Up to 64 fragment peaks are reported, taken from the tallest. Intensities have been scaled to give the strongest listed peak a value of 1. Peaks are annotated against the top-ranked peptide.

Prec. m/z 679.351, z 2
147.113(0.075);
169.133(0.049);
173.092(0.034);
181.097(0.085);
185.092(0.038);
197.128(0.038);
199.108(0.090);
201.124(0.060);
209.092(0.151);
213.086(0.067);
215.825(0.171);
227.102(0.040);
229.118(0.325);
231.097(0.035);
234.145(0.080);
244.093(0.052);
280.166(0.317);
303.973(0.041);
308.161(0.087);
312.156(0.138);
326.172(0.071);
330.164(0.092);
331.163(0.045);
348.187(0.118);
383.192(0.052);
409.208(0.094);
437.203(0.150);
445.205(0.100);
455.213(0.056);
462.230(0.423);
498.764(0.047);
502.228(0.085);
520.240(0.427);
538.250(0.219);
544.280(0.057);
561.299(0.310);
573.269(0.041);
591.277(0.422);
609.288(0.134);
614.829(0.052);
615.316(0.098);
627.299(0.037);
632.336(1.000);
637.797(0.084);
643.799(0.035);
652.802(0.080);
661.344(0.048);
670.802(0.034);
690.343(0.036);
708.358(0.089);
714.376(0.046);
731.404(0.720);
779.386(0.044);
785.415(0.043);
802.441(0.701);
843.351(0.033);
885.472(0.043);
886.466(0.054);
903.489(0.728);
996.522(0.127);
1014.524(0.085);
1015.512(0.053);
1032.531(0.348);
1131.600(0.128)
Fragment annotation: 147.113 -> y1 +K; 234.145 -> y2 +S; 348.187 -> y3 +N; 462.230 -> y4 +N; 561.299 -> y5 +V; 632.336 -> y6 +A; 731.404 -> y7 +V; 802.441 -> y8 +A; 903.489 -> y9 +T; 1032.531 -> y10 +E; 1131.600 -> y11 +V; 614.829 -> y12²⁺ +P; 227.102 -> b2 +EP; 326.172 -> b3 +V; 455.213 -> b4 +E; 627.299 -> b6 +TA; 331.163 -> y3-NH3; 445.205 -> y4-NH3; 714.376 -> y7-NH3; 785.415 -> y8-NH3; 885.472 -> y9-H2O; 886.466 -> y9-NH3; 1014.524 -> y10-H2O; 1015.512 -> y10-NH3; 209.092 -> b2-H2O; 308.161 -> b3-H2O; 437.203 -> b4-H2O; 538.250 -> b5-H2O; 609.288 -> b6-H2O; 708.358 -> b7-H2O; 779.386 -> b8-H2O; 199.108 -> a2; 169.133 -> int. PV-CO; 173.092 -> int. TA; 197.128 -> int. PV; 201.124 -> int. VE-CO; 213.086 -> int. ET-H2O; 229.118 -> int. VE; 231.097 -> int. ET; 312.156 -> int. VET-H2O; 330.164 -> int. VET
Possible sequences:
1) EPVETAVAVNNSK	0.99
Chemical formula: C57H96N16O22
Matched intensity: 74%
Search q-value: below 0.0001
From protein: Anamorsin (CIAPIN1, A0AAA9RXQ8)
Residues: 97-109
Species: Bos taurus
Neutral mass: 1356.687 Da

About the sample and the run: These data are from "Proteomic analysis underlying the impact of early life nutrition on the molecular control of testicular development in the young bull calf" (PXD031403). Derived from Bos taurus. Experimental condition: material: testes parenchyma. The digest was prepared with trypsin. The instrument was Q Exactive, and the fragmentation method was HCD.